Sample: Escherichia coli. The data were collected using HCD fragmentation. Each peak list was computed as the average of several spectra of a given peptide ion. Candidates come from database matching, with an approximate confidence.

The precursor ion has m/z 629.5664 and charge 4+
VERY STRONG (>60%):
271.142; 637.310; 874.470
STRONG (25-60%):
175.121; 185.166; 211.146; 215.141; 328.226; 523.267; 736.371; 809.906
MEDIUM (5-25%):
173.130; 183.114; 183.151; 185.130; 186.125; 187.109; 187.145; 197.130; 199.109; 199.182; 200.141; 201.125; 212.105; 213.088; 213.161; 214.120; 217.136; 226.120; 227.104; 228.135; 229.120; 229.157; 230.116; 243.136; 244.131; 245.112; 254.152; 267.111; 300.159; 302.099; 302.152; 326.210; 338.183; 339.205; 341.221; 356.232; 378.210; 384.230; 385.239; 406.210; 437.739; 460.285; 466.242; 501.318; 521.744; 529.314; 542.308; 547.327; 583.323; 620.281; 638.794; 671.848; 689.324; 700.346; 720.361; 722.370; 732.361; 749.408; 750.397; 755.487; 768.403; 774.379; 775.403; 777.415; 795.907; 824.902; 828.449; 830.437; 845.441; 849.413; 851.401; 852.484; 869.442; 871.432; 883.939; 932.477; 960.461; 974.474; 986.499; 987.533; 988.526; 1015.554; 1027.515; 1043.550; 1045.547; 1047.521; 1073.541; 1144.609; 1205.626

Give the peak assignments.
175.12: y1, 338.18: y2, 466.24: y3, 523.27: y4, 529.31: b5-18, 547.33: b5, 620.28: y5-17, 637.31: y5, 671.85: b12^2, 736.37: b13^2, 750.40: y6, 809.91: b14^2, 1027.52: y8-17, 1205.63: b11

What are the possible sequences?
1. KLGFTVEGELMHEFFINGQYR (99%)

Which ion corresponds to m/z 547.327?
The peak at m/z 547.327 is assigned to b5, which represents the first 5 residues (KLGFT), charge 1+.

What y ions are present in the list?
y1, y2, y3, y4, y5 and y6.